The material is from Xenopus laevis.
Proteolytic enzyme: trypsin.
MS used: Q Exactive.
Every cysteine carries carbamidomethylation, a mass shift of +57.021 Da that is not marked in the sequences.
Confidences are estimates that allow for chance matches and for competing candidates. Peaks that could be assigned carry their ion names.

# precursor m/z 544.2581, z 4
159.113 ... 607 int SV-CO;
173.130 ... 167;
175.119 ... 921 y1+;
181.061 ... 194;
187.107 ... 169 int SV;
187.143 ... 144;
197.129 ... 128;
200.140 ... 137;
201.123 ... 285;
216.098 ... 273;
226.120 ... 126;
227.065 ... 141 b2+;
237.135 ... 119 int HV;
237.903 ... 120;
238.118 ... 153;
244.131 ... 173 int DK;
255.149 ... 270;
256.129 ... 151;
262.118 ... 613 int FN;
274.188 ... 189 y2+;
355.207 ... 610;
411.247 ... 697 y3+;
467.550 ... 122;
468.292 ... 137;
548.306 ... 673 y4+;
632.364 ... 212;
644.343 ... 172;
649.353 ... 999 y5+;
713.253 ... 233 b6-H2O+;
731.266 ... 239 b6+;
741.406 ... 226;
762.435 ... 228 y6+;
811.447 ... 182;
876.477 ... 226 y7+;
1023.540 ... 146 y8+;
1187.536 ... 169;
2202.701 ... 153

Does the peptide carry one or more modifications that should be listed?
Yes, as follows: cyclisation to pyroglutamate on the N-terminus.

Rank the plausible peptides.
{"[Gln->pyro-Glu]-QDCDKTFSSVFNLTHHVR": 0.99}

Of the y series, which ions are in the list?
y1, y2, y3, y4, y5, y6, y7 and y8.

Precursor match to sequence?
Using the theoretical m/z of 544.2575, one obtains an error of +1.0 ppm.

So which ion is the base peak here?
m/z 649.353 is identified as y5+, representing the last 5 residues (THHVR), charge 1+.